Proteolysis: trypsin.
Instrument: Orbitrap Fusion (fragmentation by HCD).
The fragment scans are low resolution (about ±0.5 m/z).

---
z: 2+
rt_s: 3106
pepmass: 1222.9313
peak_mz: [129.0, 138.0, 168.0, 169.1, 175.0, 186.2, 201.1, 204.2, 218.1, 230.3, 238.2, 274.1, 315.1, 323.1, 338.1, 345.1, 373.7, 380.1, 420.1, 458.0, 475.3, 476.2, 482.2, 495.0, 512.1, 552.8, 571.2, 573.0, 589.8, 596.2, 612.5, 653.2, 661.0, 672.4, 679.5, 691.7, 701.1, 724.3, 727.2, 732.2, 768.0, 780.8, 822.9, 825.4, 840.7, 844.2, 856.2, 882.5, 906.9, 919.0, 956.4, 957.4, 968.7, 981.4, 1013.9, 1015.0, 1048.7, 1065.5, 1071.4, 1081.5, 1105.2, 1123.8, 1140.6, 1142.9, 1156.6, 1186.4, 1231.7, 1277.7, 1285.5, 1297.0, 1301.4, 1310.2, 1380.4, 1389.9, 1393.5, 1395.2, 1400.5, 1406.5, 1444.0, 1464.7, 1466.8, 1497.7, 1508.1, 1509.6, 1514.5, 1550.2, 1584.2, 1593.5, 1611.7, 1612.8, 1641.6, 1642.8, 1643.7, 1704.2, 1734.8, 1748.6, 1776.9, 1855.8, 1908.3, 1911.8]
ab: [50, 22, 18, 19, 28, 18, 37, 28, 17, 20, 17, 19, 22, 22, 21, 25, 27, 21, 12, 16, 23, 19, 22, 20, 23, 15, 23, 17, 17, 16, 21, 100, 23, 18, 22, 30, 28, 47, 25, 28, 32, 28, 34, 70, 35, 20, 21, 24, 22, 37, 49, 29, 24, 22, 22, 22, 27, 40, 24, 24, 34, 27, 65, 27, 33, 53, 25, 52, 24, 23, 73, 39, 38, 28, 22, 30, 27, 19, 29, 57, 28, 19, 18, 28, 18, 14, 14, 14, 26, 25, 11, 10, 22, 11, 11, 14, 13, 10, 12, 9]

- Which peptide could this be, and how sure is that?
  {"GGMNDDEDFYDDDMGDGGGGSYR": "very strong, 99%"}

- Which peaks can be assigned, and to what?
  {"175.0": "y1+", "218.1": "a3+", "338.1": "y2+", "458.0": "b5-NH3+", "475.3": "b5+", "482.2": "y4+", "573.0": "b6-NH3+", "596.2": "y6+", "653.2": "y7+", "701.1": "b7-H2O+", "768.0": "y8+", "825.4": "y9+", "956.4": "y10+", "957.4": "y10+ isotope", "981.4": "b9+", "1071.4": "y11+", "1186.4": "y12+", "1301.4": "y13+", "1464.7": "y14+", "1593.5": "y15-H2O+", "1611.7": "y15+", "1612.8": "y15+ isotope", "1855.8": "y17+"}